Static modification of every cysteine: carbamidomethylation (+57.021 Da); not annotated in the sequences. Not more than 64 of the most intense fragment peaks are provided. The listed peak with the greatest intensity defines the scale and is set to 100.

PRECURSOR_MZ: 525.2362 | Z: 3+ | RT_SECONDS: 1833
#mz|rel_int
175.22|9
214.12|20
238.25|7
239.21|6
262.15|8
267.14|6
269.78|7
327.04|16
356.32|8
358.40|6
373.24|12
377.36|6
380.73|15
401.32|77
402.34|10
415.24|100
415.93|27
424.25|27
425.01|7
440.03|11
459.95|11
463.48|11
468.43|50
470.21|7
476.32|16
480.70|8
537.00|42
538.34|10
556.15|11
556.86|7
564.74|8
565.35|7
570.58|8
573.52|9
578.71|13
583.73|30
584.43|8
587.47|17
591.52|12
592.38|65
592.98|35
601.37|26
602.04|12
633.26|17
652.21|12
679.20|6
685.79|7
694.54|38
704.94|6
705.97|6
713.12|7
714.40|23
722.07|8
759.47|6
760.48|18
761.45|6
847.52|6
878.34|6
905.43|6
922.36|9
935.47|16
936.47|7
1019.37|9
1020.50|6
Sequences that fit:
#1 WWEHGPENHPER (firm)
Modified residues: none; Theoretical neutral mass: 1572.6858 Da; Precursor error: +0.6 ppm; Backbone bonds with an ion: 9 of 11; Source protein: Ryanodine receptor 2 (Ryr2, E9Q401); Residues: 3248-3259; Precursor neutral mass: 1572.687 Da; Stretches of unproven order: P6-E7, P10-E11
Fragment assignments: 175.22 y1, 269.78 y4^2+, 327.04 y5^2+, 358.40 y9^3+, 373.24 b2, 401.32 y3, 402.34 y3 isotope, 440.03 y7^2+, 463.48 y11^3+, 468.43 y8^2+, 537.00 y9^2+, 538.34 y4, 587.47 b9^2+, 592.38 y10-H2O^2+, 601.37 y10^2+, 652.21 y5, 694.54 y11^2+, 878.34 y7, 922.36 b7, 935.47 y8, 936.47 y8 isotope

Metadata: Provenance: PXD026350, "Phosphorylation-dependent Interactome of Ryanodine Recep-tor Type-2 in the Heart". Sample from Mus musculus. Ventricular lysates immunoprecipitated (anti-RyR2, IgG or beads only) on Protein G agarose, SDS-PAGE, lanes cut into 10 slices, in-gel digestion; nanoLC-MS/MS on LTQ Orbitrap Discovery; MaxQuant LFQ and Proteome Discoverer PSM counts. The sample: material: heart ventricle lysate; treatment: anti-RyR2 antibody. Proteins were proteolysed with trypsin. Peptides were fragmented with CID and the spectra were recorded on LTQ Orbitrap Discovery. Fragment masses are of low resolution, good to about 0.5 m/z.